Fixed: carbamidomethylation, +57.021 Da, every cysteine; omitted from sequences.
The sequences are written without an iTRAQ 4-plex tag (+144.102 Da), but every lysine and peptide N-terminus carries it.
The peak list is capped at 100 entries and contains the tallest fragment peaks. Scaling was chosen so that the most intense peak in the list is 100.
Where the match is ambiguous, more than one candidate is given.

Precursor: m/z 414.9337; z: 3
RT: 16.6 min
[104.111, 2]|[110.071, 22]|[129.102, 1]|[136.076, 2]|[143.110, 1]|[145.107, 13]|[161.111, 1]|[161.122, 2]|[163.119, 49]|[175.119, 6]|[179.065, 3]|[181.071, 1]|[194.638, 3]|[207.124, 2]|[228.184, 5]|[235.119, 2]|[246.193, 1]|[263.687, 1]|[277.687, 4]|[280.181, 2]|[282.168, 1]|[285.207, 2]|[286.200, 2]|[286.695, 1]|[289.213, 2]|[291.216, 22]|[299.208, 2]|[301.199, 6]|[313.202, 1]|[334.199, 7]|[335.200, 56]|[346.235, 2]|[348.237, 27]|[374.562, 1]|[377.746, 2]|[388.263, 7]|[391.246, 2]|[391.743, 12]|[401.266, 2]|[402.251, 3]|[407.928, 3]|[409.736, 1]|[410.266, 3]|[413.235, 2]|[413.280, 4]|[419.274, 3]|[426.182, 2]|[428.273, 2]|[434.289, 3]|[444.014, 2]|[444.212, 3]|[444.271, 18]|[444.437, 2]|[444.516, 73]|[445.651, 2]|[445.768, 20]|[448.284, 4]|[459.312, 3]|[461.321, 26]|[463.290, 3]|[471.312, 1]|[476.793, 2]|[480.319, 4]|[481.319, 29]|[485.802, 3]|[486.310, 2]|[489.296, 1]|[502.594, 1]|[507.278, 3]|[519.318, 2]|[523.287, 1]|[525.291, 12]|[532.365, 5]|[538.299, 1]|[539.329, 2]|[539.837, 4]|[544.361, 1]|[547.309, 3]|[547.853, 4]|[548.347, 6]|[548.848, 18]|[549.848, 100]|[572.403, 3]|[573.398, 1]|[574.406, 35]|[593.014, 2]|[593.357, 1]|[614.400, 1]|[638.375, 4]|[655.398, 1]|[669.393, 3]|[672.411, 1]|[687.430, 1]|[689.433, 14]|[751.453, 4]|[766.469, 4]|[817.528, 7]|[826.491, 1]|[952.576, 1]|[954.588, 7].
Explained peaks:
- y1, 291.216
- y2, 348.237
- y3, 461.321
- y4, 574.406
- y5, 689.433
- y6^2, 481.319
- b1, 282.168
- b2^2, 277.687
- b3, 669.393
- b3^2, 335.200
- b4^2, 391.743
- b5^2, 448.284
- b6, 952.576
- b6^2, 476.793
- y5-NH3, 672.411
- internal KDLL, 614.400
- imm. H, 110.071
Rank 1: HKDLLGK
P(correct): 0.99
Mods: only the fixed ones; Formula: C48[13C]9H99N14[15N]3O13; Cleavages seen: 6 of 6; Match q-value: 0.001; Source protein: Epithelial splicing regulatory protein 1 (ESRP1, Q6NXG1); Precursor neutral mass: 1241.779 Da; Order not fixed by the main ion series: none

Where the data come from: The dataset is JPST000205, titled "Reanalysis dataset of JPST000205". Material from Homo sapiens was analysed. The sample: strain: HCT116; material: cells; health: colorectal cancer; itraq mix: metastatic clone (116, 117) vs non-metastatic parent clone (114, 115). Enzyme used for proteolysis: trypsin. Note that the instrument was LTQ Orbitrap Velos.